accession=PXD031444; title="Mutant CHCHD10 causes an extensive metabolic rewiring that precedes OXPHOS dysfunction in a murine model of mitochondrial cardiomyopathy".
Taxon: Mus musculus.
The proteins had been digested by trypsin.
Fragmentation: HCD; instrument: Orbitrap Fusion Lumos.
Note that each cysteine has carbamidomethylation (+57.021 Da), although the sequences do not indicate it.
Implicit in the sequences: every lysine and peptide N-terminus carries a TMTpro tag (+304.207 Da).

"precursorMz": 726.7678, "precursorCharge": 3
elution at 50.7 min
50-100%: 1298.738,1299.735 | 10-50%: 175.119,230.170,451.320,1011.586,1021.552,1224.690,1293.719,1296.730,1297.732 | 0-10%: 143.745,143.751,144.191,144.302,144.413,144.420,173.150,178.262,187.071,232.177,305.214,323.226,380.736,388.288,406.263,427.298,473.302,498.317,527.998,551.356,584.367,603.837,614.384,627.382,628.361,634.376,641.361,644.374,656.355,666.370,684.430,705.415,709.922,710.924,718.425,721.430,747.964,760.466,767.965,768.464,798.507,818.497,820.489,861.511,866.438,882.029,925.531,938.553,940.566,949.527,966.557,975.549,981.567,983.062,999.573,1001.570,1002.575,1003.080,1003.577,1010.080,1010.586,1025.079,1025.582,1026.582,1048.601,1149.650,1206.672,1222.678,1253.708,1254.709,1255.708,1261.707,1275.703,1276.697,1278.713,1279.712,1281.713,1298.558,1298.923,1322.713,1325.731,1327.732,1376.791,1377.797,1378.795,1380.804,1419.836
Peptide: IRADNKLDINLER
Estimated confidence: high, 90%
Modifications: only the fixed ones
Theoretical neutral mass: 2177.2777 Da
Mass error: +1.8 ppm
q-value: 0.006
Protein match: Coiled-coil domain-containing protein 90B, mitochondrial (Ccdc90b, Q8C3X2)
Residues: 162-174
Species: Mus musculus
Measured neutral mass: 2177.282 Da
What each peak is: 175.119 y1 | 305.214 tag ion | 323.226 b3++ | 380.736 b4++ | 644.374 y5 | 709.922 y9++ | 760.466 b4 | 767.965 b8++